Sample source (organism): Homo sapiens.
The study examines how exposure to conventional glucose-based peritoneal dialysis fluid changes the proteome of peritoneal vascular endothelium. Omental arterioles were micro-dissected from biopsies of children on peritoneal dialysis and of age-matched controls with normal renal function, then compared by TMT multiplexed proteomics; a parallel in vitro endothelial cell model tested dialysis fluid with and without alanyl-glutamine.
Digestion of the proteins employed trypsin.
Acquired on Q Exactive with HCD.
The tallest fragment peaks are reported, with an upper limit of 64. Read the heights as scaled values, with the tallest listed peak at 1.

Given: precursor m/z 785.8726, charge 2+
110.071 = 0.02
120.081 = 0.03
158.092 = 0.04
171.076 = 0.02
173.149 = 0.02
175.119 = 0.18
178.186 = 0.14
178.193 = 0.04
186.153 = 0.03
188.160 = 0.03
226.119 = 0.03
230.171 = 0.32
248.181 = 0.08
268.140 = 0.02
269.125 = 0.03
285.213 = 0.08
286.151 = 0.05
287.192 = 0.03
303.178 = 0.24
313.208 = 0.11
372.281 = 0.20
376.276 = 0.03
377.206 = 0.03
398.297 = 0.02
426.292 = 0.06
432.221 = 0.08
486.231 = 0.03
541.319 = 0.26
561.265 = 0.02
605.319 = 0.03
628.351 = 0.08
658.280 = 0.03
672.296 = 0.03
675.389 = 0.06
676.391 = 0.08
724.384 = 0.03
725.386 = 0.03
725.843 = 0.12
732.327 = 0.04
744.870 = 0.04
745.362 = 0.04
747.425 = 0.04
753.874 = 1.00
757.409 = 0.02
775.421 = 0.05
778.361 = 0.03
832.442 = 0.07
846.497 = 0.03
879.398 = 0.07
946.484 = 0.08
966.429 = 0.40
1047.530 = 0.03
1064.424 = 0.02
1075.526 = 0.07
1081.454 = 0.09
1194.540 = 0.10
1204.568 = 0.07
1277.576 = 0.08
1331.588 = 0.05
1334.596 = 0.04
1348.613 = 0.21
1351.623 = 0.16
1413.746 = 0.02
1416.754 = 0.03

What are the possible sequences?
  [+229.1629]-M[+15.9949]IDSFGNEEQR (almost certain, 99%)

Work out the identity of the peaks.
120.08 Imm-F, 158.09 y1-NH3, 175.12 y1, 230.17 intact tag, 286.15 y2-NH3, 303.18 y2, 377.21 b1, 426.29 b2-CH4SO, 432.22 y3, 541.32 b3-CH4SO, 561.27 y4, 605.32 b3, 628.35 b4-CH4SO, 658.28 y5-NH3, 732.33 y6, 753.87 parent-CH4SO++, 775.42 b5-CH4SO, 832.44 b6-CH4SO, 879.40 y7, 946.48 b7-CH4SO, 966.43 y8, 1064.42 y9-NH3, 1075.53 b8-CH4SO, 1081.45 y9, 1194.54 y10, 1204.57 b9-CH4SO

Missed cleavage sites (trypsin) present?
Count: 0.

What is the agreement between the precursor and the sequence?
Taking 785.8721 as the calculated m/z, the error equals +0.7 ppm.

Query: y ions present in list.
y1, y2, y3, y4, y6, y7, y8, y9 and y10.